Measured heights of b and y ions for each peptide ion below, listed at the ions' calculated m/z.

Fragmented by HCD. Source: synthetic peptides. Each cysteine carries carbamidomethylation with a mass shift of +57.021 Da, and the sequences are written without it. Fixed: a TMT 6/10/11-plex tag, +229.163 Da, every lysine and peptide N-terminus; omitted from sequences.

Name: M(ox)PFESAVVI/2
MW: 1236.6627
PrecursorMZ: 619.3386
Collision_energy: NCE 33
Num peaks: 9
132.102 70 y1
231.170 380 y2
377.206 120 b1
621.327 90 b3
750.369 150 b4
837.401 180 b5
908.439 999 b6
1007.507 589 b7
1106.575 40 b8

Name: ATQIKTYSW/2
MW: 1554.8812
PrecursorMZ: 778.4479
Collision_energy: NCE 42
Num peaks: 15
205.097 60 y1
292.129 70 y2
301.207 500 b1
402.255 430 b2
500.831 260 b5 2+
530.314 999 b3
551.355 140 b6 2+
632.887 70 b7 2+
643.398 400 b4
676.403 40 b8 2+
913.498 140 y5
1000.656 10 b5
1026.582 50 y6
1154.641 30 y7
1255.688 30 y8

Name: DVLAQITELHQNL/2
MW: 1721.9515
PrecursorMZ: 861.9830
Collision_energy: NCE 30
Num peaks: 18
345.197 88 b1
374.203 118 y3
444.266 88 b2
511.262 382 y4
557.350 147 b3
624.346 118 y5
628.387 147 b4
675.385 558 b10 2+
739.414 999 b11 2+
753.389 88 y6
756.445 294 b5
796.436 588 b12 2+
854.437 88 y7
869.529 206 b6
970.577 118 b7
1099.620 441 b8
1212.704 470 b9
1349.763 59 b10

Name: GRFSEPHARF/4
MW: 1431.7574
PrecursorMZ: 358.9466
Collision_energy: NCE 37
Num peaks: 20
166.086 50 y1
222.150 320 b2 2+
265.645 280 y4 2+
287.192 70 b1
295.684 110 b3 2+
314.172 80 y5 2+
322.187 130 y2
339.200 370 b4 2+
371.200 10 b8 3+
393.224 999 y3
403.722 390 b5 2+
443.293 20 b2
452.248 180 b6 2+
520.777 10 b7 2+
530.283 749 y4
590.361 20 b3
627.336 130 y5
677.393 50 b4
806.436 20 b5
843.411 10 y7